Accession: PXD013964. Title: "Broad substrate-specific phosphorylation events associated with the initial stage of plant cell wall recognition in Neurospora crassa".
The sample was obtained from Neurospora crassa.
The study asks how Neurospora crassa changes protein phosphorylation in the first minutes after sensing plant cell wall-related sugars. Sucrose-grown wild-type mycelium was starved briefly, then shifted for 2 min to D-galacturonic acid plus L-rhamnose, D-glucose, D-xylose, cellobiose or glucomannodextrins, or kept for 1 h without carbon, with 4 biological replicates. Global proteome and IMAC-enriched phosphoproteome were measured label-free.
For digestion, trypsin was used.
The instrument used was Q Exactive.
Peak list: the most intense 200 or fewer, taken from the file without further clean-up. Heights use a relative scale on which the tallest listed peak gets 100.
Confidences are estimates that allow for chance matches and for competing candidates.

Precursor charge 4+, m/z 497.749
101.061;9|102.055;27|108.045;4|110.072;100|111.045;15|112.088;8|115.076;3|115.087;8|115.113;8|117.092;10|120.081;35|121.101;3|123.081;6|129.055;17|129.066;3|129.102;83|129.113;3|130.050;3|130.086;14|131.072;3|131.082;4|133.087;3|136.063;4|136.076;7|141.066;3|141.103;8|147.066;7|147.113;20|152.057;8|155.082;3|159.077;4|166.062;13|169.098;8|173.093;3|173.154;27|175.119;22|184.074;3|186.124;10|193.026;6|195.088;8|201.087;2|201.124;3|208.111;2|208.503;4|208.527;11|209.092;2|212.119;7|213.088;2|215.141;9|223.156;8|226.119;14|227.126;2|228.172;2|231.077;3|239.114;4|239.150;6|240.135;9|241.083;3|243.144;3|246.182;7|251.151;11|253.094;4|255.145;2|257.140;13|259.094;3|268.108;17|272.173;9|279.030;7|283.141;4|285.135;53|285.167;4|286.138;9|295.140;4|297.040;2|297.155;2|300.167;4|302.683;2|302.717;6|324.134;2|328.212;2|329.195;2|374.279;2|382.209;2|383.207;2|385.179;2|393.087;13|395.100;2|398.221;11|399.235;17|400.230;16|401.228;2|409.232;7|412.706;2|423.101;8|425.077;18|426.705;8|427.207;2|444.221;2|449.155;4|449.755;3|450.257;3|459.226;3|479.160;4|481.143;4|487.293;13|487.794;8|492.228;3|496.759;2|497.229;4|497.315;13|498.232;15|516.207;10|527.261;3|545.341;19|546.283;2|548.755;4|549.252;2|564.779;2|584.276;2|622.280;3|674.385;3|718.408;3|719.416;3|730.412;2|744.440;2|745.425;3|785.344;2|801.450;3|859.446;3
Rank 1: FHIEEEGKGTDAEGNKVK - high, 90%
Molecular formula: C85H134N24O31 | Theoretical neutral mass: 1986.9647 Da | Backbone bonds with an ion: 10 of 17 | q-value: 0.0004 | Species: Neurospora crassa | Order taken from the database: F1-H2, G7-D11, G14-N15
Ions assigned:
mz,ion
102.055,imm E
110.072,imm H
120.081,imm F
129.102,y1-H2O
130.086,y1-NH3
147.113,y1
228.172,y2-H2O
243.144,int. GKG
246.182,y2
257.140,a2
285.135,b2
286.138,b2 M+1
300.167,int. GNK
374.279,y3
398.221,b3
399.235,int. GNKV
527.261,b4
545.341,y5
622.280,b11++
674.385,y6
745.425,y7
785.344,b6